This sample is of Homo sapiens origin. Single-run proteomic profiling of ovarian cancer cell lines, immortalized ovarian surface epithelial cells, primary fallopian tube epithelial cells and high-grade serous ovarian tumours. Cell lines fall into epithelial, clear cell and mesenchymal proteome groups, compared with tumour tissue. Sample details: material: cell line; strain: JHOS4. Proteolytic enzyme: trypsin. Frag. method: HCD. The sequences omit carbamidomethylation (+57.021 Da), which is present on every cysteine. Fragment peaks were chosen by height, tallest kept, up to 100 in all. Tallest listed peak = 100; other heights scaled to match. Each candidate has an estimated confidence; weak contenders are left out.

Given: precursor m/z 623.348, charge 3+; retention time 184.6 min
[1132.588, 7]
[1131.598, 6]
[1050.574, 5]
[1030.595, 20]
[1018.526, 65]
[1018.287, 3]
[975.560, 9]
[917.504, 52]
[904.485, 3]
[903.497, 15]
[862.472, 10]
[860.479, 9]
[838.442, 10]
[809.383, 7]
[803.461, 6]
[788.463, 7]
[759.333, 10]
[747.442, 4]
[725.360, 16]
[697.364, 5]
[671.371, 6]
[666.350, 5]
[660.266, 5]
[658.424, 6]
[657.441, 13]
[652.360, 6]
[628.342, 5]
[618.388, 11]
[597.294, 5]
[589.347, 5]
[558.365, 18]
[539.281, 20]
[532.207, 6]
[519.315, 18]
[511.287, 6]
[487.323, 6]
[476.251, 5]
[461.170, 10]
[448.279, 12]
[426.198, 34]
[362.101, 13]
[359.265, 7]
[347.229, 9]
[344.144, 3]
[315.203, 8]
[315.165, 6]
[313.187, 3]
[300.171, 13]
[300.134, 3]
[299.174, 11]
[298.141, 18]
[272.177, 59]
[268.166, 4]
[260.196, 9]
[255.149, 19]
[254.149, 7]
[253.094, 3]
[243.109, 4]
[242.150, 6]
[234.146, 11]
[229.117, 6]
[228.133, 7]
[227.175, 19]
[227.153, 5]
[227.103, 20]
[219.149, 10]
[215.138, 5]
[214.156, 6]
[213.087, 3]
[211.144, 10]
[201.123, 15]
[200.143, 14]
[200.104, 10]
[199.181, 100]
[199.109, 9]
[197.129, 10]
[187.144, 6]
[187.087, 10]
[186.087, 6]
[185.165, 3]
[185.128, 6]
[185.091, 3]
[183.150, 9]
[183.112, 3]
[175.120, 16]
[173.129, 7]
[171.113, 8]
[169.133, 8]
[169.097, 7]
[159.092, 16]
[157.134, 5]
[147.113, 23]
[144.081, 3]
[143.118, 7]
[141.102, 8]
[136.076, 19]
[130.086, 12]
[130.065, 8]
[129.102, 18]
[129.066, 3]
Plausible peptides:
  WIPEAQILGGGQVATLSK	very high
Calculated monoisotopic mass: 1867.0203 Da | Intensity explained: 37% | Protein match: Myotubularin-related protein 12 (MTMR12, Q9C0I1) | Organism: Homo sapiens | Residues the ladder does not order: W1-I2, P3-A5, G11-Q12
Fragment matches:
129.102 y1-H2O
130.086 y1-NH3
147.113 y1
159.092 immonium W
228.133 internal LGG
234.146 y2
243.109 internal GGQ
272.177 a2
298.141 internal PEA
299.174 internal QVA
300.171 b2
313.187 internal AQI
347.229 y3
426.198 internal PEAQ
448.279 y4
519.315 y5
539.281 internal PEAQI
597.294 b5
618.388 y6
697.364 a6
725.360 b6
803.461 y8
838.442 b7
860.479 y9
917.504 y10
1030.595 y11